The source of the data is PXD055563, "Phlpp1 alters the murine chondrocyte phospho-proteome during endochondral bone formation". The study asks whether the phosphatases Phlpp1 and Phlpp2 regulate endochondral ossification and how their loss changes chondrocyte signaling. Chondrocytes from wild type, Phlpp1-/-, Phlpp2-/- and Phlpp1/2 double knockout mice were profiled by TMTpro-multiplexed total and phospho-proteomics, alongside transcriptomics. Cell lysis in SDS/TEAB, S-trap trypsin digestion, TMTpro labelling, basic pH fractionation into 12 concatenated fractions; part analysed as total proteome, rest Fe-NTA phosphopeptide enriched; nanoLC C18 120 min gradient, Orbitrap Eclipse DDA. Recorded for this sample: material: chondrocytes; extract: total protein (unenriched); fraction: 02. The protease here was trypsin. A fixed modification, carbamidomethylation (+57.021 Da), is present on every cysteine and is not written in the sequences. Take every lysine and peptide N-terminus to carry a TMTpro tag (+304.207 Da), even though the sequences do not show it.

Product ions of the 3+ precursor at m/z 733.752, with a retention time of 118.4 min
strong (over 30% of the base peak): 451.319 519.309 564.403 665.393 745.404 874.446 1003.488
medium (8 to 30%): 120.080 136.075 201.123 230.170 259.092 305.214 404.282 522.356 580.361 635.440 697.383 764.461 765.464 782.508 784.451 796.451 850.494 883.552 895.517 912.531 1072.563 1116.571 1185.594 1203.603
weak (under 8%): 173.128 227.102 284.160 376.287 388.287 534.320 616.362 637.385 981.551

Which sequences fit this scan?
VDPEEELSLTFALK [near certain]

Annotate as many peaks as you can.
y1 451.319
b2 519.309
b6 1003.488
b5 874.446
b4 745.404
y2 564.403
y3 635.440
b1 404.282
immonium F 120.080
y4 782.508
b8-H2O 1185.594
whole tag 305.214
b7 1116.571
internal EE 259.092
b8 1203.603
y5 883.552
internal LS 201.123
b3 616.362
internal PE 227.102
a1 376.287
internal LS-CO 173.128

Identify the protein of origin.
Tripeptidyl-peptidase 1 (Tpp1, O89023), residues 41 to 54.

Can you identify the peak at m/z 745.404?
For m/z 745.404, the assignment is b4: the first 4 residues (VDPE), charge 1+.